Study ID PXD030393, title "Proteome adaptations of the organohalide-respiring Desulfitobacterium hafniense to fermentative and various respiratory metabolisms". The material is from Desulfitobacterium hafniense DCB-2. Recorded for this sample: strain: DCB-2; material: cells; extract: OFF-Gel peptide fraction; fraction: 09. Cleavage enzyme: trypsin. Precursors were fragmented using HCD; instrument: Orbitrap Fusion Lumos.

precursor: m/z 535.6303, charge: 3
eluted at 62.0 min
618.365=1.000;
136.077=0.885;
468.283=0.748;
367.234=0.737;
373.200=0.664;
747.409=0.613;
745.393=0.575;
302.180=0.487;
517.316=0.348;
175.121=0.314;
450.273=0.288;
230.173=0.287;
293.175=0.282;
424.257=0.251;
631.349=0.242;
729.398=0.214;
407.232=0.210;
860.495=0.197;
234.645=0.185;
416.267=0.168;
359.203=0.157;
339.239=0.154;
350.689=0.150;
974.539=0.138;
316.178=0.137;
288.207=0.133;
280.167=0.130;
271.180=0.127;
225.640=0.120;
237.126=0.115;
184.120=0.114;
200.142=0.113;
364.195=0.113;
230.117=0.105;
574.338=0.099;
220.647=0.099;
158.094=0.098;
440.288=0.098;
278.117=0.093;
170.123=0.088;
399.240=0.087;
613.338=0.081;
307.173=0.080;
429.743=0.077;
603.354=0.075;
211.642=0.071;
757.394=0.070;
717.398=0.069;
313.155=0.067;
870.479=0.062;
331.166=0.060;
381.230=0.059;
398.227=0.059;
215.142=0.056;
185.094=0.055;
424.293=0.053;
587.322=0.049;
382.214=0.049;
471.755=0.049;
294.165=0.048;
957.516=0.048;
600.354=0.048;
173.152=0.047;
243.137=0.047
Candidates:
1. [+229.1629]-HTYNLETTQIR 99%
Modifications: a TMT 6/10/11-plex tag on the N-terminus
Molecular formula: C67[13C]4H114N19[15N]O22
Calculated mass: 1603.8521 Da
Mass error: +10.6 ppm
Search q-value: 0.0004
Protein: 2-hydroxyglutaryl-CoA dehydratase D-component (Dhaf_3912, B8FSD9)
Residues: 337-347
Protein's organism: Desulfitobacterium hafniense
Observed mass: 1603.869 Da
Cleavage: one end was not made by the enzyme
Residues whose order the peaks leave open: none
Peak assignments: y1 at 175.121; y2 at 288.207; y3 at 416.267; y4 at 517.316; y5 at 618.365; y6 at 747.409; y7 at 860.495; y8 at 974.539; b1 at 367.234; b1^2 at 184.120; b2 at 468.283; b2^2 at 234.645; b3 at 631.349; b3^2 at 316.178; b4 at 745.393; b4^2 at 373.200; b5^2 at 429.743; y1-NH3 at 158.094; y2-NH3 at 271.180; y3-NH3 at 399.240; y5-H2O at 600.354; y6-H2O at 729.398; y8-NH3 at 957.516; b2-H2O at 450.273; b2-H2O^2 at 225.640; b3-H2O at 613.338; b3-H2O^2 at 307.173; b4-H2O^2 at 364.195; a1 at 339.239; a2 at 440.288; a3 at 603.354; a4 at 717.398; LE-CO internal at 215.142; TQ internal at 230.117; LE internal at 243.137; YN internal at 278.117; TTQ-H2O internal at 313.155; TTQ internal at 331.166; Imm-Y at 136.077; tag ion at 230.173